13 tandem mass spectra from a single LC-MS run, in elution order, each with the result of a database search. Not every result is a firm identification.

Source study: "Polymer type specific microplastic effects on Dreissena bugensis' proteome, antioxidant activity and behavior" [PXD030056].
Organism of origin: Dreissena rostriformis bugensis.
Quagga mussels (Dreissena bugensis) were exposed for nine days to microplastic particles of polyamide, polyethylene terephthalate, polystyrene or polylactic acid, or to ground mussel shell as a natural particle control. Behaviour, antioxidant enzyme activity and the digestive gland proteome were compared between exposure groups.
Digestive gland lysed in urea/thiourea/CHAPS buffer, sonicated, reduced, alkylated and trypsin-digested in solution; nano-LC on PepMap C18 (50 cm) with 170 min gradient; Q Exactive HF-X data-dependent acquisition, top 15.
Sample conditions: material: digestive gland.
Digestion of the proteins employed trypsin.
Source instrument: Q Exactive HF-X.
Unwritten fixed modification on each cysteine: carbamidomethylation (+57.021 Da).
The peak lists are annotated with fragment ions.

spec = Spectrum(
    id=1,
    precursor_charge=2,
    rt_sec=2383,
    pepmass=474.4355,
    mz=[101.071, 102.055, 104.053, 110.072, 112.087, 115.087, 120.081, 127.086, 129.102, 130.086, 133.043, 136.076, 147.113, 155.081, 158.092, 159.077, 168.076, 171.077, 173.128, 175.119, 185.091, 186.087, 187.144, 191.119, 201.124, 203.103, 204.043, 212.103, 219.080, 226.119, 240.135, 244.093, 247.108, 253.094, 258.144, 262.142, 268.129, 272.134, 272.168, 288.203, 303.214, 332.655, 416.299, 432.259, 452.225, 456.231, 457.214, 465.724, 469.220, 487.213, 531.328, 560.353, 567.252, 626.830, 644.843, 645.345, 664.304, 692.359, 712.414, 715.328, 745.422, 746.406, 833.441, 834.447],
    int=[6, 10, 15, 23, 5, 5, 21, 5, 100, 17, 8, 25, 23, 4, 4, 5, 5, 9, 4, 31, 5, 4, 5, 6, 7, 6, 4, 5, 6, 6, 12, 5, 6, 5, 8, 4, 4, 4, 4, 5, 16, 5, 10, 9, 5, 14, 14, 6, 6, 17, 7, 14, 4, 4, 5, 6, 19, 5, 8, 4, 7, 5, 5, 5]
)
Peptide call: unknown

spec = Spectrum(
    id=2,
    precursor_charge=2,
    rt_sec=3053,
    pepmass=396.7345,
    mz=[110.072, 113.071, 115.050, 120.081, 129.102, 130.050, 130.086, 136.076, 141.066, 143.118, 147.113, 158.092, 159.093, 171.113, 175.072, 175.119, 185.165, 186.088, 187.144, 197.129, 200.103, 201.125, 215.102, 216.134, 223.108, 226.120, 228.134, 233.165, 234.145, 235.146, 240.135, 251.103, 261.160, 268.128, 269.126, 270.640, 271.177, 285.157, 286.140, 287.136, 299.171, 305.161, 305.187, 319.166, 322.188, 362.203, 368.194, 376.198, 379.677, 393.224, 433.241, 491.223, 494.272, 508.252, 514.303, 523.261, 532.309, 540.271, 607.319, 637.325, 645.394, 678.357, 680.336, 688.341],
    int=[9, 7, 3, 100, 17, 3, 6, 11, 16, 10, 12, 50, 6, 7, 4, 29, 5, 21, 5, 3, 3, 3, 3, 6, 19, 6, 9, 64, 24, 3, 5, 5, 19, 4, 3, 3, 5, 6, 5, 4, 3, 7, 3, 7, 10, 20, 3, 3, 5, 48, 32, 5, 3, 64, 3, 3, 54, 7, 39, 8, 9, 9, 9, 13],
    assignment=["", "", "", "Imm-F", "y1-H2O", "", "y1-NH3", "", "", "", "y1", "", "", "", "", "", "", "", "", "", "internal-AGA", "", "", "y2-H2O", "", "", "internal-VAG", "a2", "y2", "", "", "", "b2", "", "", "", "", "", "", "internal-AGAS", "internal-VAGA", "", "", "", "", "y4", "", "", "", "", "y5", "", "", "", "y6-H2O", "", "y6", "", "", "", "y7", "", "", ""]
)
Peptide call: FLVAGASK
Estimated probability: 0.98
Mods: none | Precursor error: +0.4 ppm | Order not fixed by the main ion series: G5-A6

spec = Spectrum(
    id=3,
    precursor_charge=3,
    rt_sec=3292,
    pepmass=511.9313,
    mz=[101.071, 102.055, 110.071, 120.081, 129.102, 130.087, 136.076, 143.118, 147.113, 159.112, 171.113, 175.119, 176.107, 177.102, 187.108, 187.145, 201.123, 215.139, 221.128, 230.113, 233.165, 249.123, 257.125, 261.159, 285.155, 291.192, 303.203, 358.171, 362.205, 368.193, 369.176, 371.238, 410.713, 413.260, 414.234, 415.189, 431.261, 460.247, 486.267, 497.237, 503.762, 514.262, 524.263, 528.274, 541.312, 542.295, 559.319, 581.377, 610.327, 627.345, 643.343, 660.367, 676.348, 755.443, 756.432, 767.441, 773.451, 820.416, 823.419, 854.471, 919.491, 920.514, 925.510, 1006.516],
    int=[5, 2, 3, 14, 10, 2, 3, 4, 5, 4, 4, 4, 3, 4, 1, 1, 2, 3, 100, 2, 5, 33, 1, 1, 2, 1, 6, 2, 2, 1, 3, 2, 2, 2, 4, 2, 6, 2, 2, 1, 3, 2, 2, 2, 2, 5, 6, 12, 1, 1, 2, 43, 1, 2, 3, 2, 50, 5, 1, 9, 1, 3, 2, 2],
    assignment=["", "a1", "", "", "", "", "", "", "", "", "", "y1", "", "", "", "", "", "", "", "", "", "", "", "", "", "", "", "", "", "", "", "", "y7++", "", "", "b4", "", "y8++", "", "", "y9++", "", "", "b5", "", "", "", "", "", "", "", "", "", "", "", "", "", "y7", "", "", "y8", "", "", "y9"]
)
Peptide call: EEGVISVSDDKTVR
Estimated probability: 0.50
Competing matches: VLSNEM[+15.9949]ALANTLNK [0.05]
Probable second peptide in the scan: TFITQQGVK, charge 2, m/z 511.29; its peaks: 147.11 -> y1, 249.12 -> b2, 303.20 -> y3, 362.21 -> b3, 431.26 -> y4, 559.32 -> y5, 660.37 -> y6, 773.45 -> y7

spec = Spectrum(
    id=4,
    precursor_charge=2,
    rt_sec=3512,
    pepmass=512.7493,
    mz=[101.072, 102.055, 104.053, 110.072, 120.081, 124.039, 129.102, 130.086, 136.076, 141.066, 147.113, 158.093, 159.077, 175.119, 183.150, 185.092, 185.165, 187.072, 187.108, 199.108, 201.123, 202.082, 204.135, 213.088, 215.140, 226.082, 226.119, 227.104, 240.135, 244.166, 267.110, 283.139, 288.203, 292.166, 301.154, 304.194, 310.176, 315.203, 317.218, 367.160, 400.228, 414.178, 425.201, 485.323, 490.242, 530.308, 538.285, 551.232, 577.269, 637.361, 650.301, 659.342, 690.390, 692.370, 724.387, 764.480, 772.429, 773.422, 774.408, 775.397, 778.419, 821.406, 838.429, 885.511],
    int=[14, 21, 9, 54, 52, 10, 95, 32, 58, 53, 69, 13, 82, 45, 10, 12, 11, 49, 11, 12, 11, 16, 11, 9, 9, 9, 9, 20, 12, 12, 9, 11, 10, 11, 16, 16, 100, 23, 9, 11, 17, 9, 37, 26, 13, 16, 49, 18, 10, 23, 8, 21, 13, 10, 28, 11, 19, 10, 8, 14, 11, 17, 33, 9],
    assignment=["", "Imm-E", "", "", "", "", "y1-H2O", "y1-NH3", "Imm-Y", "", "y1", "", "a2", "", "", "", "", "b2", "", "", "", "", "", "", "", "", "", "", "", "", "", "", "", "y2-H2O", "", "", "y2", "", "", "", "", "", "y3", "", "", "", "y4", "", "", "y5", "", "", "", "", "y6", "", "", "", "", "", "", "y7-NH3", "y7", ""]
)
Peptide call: GENSVLDYK
Estimated probability: 0.99
Mods: none | Precursor error: -3.2 ppm | Order not fixed by the main ion series: G1-E2

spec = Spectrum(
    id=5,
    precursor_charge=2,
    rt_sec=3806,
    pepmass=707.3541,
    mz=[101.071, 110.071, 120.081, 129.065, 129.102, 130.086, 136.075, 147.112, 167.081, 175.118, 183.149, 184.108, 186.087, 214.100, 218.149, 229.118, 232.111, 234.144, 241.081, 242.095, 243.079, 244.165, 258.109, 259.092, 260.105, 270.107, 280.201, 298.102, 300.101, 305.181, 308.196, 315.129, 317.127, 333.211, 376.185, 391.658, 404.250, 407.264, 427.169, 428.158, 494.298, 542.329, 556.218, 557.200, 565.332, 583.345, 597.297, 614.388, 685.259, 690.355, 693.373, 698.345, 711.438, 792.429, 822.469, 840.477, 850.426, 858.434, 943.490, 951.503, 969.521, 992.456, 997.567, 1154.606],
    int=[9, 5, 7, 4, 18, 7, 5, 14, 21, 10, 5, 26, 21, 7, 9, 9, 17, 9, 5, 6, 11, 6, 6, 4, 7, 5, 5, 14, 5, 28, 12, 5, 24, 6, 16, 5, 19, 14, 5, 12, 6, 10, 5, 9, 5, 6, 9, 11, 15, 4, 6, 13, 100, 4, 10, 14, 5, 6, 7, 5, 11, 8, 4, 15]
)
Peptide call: none found

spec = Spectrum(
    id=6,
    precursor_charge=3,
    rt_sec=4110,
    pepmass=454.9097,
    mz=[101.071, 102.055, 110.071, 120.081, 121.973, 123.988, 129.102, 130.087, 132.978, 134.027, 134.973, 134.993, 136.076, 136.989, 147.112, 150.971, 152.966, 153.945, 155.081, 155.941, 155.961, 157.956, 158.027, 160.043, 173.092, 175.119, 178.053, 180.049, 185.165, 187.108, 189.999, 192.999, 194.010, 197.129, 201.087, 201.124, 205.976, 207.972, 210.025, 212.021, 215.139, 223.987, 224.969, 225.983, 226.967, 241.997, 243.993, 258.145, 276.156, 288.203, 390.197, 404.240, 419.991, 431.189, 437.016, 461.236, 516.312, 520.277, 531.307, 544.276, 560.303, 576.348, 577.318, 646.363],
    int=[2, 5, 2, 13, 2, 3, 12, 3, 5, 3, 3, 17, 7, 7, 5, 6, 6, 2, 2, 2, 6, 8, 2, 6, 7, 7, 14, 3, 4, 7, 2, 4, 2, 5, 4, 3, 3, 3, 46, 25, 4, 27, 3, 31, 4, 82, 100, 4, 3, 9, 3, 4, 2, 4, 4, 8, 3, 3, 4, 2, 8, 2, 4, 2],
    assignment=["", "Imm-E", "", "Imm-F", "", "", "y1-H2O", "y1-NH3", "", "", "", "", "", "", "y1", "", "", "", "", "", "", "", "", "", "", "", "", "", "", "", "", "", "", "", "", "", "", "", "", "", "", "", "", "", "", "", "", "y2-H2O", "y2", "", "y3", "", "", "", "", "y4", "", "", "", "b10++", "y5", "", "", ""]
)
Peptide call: KMPEGFLVANEK
Estimated probability: 0.55

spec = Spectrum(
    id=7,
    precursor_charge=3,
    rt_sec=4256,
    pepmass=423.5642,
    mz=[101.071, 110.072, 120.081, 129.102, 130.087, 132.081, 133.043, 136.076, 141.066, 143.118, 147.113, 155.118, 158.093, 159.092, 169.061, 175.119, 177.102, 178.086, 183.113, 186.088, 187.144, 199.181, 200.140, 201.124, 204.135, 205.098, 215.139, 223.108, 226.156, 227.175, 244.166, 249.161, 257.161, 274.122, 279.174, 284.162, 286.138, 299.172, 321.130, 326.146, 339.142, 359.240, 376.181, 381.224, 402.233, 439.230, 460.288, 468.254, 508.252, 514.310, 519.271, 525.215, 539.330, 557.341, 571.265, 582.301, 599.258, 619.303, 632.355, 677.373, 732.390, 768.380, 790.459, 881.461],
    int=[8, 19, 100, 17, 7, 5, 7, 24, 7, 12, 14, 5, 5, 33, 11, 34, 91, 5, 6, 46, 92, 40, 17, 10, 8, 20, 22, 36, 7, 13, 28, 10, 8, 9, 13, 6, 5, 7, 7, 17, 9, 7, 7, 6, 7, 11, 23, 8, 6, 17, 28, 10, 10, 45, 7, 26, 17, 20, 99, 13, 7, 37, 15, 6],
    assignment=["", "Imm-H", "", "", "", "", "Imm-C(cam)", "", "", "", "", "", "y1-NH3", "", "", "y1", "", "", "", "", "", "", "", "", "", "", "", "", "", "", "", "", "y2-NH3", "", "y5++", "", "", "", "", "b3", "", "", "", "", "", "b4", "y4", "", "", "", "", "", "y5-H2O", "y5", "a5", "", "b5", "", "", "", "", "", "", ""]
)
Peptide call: STHLCIPSVVR
Estimated probability: 0.95
Mods: only the fixed ones | Precursor error: +0.1 ppm | Order not fixed by the main ion series: S1-H3, S8-V10
Probable second peptide in the scan: GFANIWNSHPK, charge 3, m/z 424.22; its peaks: 147.11 -> y1, 205.10 -> b2, 244.17 -> y2, 381.22 -> y3, 468.25 -> y4, 582.30 -> y5, 768.38 -> y6, 881.46 -> y7

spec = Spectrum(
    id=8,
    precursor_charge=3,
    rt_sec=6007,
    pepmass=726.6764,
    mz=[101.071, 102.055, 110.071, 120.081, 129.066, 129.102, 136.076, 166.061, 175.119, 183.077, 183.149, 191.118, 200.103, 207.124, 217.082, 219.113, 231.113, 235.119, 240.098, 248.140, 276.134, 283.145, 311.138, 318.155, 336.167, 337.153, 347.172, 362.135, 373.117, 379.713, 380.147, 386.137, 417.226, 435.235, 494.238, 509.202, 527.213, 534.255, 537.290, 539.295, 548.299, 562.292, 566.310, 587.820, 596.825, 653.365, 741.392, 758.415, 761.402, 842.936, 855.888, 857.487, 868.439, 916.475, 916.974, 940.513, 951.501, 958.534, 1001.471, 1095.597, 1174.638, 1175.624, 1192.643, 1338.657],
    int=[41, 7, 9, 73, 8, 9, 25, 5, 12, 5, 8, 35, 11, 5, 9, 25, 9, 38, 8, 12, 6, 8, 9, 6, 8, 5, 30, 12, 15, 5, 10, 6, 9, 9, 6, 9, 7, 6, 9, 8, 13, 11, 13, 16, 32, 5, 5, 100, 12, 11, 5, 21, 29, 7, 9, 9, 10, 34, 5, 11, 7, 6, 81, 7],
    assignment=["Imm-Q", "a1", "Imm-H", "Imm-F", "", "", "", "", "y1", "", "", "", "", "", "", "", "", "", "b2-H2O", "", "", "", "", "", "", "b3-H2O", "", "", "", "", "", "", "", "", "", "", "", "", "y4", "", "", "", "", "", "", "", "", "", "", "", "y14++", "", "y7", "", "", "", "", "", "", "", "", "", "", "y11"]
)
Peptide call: EQPLPCDPELMPSFPQHR
Estimated probability: 0.75

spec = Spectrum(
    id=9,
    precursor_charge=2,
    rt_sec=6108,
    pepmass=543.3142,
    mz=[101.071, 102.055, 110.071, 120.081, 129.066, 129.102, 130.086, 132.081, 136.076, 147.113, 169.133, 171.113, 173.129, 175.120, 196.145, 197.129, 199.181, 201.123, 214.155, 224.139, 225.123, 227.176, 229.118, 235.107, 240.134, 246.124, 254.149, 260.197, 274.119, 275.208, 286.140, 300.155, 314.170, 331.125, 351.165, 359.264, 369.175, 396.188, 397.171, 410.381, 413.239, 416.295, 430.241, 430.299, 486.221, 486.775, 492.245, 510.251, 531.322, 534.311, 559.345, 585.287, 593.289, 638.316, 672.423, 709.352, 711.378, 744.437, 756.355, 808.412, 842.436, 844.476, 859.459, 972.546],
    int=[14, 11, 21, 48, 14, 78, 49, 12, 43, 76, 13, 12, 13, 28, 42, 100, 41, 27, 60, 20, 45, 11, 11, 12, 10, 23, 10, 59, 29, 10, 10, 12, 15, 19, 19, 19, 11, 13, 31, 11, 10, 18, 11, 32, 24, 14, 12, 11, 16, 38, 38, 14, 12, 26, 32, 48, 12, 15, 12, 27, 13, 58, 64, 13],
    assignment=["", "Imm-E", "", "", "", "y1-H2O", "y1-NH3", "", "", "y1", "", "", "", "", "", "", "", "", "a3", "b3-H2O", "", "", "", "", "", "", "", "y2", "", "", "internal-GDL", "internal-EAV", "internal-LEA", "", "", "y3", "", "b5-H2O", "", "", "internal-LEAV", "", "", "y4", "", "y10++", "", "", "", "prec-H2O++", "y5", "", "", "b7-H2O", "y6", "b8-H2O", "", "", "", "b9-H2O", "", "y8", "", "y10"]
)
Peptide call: LAGGDLEAVLK
Estimated probability: 0.98
Mods: none | Precursor error: +0.9 ppm | Order not fixed by the main ion series: A2-G3, G4-D5

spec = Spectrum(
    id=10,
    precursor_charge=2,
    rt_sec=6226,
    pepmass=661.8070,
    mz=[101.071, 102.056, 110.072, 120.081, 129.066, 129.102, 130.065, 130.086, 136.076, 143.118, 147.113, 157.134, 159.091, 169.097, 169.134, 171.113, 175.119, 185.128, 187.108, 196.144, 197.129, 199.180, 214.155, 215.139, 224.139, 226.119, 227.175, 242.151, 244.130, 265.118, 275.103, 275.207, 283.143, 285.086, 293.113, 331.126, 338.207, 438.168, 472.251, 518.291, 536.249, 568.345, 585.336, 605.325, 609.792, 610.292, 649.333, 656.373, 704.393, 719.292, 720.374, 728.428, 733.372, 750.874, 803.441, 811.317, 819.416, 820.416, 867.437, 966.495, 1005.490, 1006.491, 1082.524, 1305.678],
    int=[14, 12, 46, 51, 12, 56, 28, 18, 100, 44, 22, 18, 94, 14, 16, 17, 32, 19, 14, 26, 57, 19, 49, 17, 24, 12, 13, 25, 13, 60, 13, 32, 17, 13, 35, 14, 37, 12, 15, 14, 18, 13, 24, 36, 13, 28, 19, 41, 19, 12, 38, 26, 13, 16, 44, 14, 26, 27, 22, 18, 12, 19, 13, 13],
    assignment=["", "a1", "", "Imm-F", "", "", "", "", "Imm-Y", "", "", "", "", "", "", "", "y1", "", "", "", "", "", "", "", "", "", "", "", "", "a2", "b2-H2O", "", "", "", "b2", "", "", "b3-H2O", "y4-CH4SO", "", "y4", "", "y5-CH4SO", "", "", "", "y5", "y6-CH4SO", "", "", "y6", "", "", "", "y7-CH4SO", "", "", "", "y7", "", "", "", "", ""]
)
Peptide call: EYYFAIVM[+15.9949]DR
Estimated probability: 0.95
Mods: oxidation on M8 | Precursor error: -1.4 ppm | Order not fixed by the main ion series: E1-Y2, V7-D9

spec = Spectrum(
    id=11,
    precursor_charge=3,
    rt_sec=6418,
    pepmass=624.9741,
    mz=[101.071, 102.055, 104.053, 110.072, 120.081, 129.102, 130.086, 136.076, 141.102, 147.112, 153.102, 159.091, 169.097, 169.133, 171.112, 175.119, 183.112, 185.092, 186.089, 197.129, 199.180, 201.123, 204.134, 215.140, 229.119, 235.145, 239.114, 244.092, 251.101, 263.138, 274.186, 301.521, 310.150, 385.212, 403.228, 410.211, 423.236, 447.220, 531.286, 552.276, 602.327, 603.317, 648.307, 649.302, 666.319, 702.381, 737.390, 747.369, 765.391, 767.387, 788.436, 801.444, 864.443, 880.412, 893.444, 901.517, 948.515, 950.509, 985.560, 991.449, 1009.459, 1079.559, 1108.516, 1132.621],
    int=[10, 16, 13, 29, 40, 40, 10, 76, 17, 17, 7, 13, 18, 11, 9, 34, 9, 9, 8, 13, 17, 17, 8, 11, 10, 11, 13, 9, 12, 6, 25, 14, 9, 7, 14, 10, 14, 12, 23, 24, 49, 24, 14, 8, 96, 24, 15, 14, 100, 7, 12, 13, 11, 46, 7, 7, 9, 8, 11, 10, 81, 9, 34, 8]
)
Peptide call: no peptide assigned

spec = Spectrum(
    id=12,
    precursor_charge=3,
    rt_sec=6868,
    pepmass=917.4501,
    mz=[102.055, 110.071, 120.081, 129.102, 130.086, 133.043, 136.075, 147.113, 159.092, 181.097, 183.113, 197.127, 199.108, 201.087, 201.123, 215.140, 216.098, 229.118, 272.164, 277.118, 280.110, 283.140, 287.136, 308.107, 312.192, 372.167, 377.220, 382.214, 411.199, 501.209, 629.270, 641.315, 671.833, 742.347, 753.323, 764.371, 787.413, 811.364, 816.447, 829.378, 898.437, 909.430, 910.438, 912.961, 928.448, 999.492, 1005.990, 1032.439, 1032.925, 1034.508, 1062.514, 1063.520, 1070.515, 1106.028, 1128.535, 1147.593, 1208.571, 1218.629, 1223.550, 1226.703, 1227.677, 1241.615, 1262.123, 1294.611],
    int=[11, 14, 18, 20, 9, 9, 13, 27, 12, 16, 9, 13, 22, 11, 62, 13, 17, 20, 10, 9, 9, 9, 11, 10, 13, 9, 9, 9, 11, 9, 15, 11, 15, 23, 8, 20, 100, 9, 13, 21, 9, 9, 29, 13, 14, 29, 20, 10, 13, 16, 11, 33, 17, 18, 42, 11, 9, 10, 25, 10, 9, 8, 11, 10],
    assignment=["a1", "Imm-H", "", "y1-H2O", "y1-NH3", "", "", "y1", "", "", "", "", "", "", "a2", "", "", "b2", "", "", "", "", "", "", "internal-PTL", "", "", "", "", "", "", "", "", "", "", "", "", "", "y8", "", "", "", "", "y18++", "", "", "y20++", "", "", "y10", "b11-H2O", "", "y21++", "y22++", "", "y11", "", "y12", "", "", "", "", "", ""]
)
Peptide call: EVPTLAEGEGPSVEHALSMSPTEALAK
Estimated probability: 0.90
Mods: none | Precursor error: -7.1 ppm | Order not fixed by the main ion series: E1-V2, P3-L5, G8-E9, G10-H15, S18-M19, S20-A26
Probable second peptide in the scan: AYHEQLSVAEITNACFEPANQMVK, charge 3, m/z 917.44; its peaks: 372.17 -> b3, 377.22 -> y3, 501.21 -> b4, 629.27 -> b5, 742.35 -> b6, 787.41 -> y7, 829.38 -> b7, 928.45 -> b8, 999.49 -> b9, 1063.52 -> y9, 1128.54 -> b10, 1223.55 -> y10, 1241.62 -> b11

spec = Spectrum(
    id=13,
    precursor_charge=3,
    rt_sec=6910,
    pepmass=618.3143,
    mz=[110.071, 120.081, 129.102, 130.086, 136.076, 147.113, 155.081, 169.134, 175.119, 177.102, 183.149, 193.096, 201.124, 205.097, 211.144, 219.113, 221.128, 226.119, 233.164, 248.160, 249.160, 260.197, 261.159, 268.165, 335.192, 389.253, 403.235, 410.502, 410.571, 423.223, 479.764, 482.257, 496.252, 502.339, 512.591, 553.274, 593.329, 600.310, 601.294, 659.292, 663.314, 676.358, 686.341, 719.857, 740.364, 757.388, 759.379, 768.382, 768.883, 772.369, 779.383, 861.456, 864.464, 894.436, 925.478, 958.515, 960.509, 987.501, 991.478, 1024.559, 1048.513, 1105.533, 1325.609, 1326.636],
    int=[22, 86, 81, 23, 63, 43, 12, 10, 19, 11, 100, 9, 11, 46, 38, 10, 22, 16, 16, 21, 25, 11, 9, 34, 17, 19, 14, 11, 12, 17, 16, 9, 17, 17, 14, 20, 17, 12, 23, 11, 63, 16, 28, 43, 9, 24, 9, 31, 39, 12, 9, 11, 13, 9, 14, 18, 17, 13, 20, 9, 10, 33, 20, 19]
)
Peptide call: unknown